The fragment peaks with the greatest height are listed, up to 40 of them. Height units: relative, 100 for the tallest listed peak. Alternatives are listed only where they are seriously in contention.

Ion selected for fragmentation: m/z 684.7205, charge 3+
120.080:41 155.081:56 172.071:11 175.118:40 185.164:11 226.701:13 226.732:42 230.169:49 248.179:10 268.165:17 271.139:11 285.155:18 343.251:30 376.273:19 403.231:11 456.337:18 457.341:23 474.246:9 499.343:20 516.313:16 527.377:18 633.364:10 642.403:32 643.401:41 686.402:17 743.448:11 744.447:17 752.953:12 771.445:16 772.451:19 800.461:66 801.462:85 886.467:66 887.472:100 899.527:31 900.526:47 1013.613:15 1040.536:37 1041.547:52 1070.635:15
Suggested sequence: (+229.16)-LLADEDPGLVGNLLVER
How sure: 0.99
PTMs: a TMT 6/10/11-plex tag on the N-terminus | Molecular formula: C88[13C]4H155N22[15N]O29 | Monoisotopic mass: 2051.1466 Da | Error: -3.4 ppm | Order not shown by the fragments: P7-G8, N12-L13, V15-E16
Fragment assignments:
120.080 41 ?
155.081 56 ?
172.071 11 ?
175.118 40 y1
185.164 11 ?
226.701 13 ?
226.732 42 ?
230.169 49 cleaved tag
248.179 10 ?
268.165 17 int(PGL)
271.139 11 int(VGN)
285.155 18 int(GNL)
343.251 30 b1
376.273 19 ?
403.231 11 y3
456.337 18 b2
457.341 23 ?
474.246 9 ?
499.343 20 ?
516.313 16 y4
527.377 18 b3
633.364 10 ?
642.403 32 b4
643.401 41 ?
686.402 17 ?
743.448 11 y6
744.447 17 ?
752.953 12 ?
771.445 16 b5
772.451 19 ?
800.461 66 y7
801.462 85 ?
886.467 66 b6
887.472 100 ?
899.527 31 y8
900.526 47 ?
1013.613 15 ?
1040.536 37 b8
1041.547 52 ?
1070.635 15 ?

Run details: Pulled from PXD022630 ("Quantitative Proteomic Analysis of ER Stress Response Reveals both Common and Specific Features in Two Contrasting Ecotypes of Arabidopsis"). In terms of species, the sample is from Arabidopsis thaliana. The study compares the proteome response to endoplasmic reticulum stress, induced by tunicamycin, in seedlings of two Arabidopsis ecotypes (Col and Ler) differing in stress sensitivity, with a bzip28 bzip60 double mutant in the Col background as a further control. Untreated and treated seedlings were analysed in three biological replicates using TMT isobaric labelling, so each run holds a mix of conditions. Protease used: trypsin. The mass spectrometer used was Q Exactive, with HCD as the fragmentation method.